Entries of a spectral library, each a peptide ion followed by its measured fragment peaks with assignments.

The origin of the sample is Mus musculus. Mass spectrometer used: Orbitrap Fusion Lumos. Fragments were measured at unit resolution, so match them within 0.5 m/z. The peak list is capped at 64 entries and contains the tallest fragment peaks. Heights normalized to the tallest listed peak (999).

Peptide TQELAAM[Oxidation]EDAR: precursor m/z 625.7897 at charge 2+
957.41 | 999
230.14 | 922 b2
246.17 | 627 y2
715.37 | 616
345.22 | 585
129.14 | 553
779.29 | 533 y7
828.36 | 450
644.27 | 445
359.15 | 399 b3
1021.46 | 366 y9
195.04 | 365
958.42 | 350
226.12 | 320
708.21 | 314 y6
202.14 | 265 a2
607.14 | 261
608.42 | 259
892.43 | 248 y8
212.11 | 238 b2-H2O
147.09 | 228
893.44 | 215
573.33 | 199
143.06 | 199
241.22 | 198
175.06 | 194 y1
235.14 | 193
716.34 | 189
263.13 | 178
258.14 | 174
346.12 | 170
1022.48 | 169 y9 isotope
829.32 | 165
490.23 | 160 y4
374.09 | 159
354.19 | 158
240.11 | 155
138.06 | 155
780.23 | 154 y7 isotope
310.17 | 153
171.20 | 150
544.30 | 150
316.18 | 148
218.19 | 141
315.22 | 138
231.14 | 135
130.07 | 133
593.44 | 133
590.17 | 132
1032.45 | 131
688.21 | 130
225.16 | 128
136.02 | 128
217.09 | 124
501.68 | 123
361.13 | 122 y3
341.07 | 121 b3-H2O
637.13 | 120 y5
342.07 | 119
379.97 | 119
532.30 | 119
201.04 | 118
203.03 | 118
392.18 | 117
Estimated probability: 99%

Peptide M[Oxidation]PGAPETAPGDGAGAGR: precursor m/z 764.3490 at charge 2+
1155.52 | 999 y13
488.19 | 474 y6
1156.60 | 473 y13 isotope
245.17 | 360 b2
757.39 | 333 y9
700.42 | 322 b7
688.64 | 295
302.20 | 252 b3
373.17 | 236 b4
175.08 | 235 y1
695.84 | 222
600.29 | 211
581.84 | 211
226.00 | 192
678.22 | 175
828.41 | 174 y10
147.13 | 168
129.00 | 168
618.28 | 158
636.47 | 156
929.46 | 153 y11
599.46 | 151
670.20 | 148
1226.58 | 147 y14
724.46 | 145
303.22 | 144 y3
733.43 | 140
446.33 | 138
568.23 | 137
345.11 | 134 a4
171.16 | 132
244.10 | 131
496.13 | 127
614.28 | 126
236.07 | 124
457.05 | 123
281.12 | 123
644.33 | 122
1283.51 | 121 y15
732.46 | 121
227.11 | 120
260.12 | 113
328.05 | 113
238.05 | 112
342.48 | 111
901.15 | 109
758.21 | 108 y9 isotope
590.36 | 107
301.05 | 107
773.21 | 107
339.30 | 106
409.24 | 105
615.29 | 105
692.38 | 104
551.51 | 104
583.13 | 103
668.27 | 103
558.80 | 103
592.36 | 102
876.43 | 102
909.36 | 101
489.32 | 100 y6 isotope
550.17 | 100
181.17 | 99
Estimated probability: 99%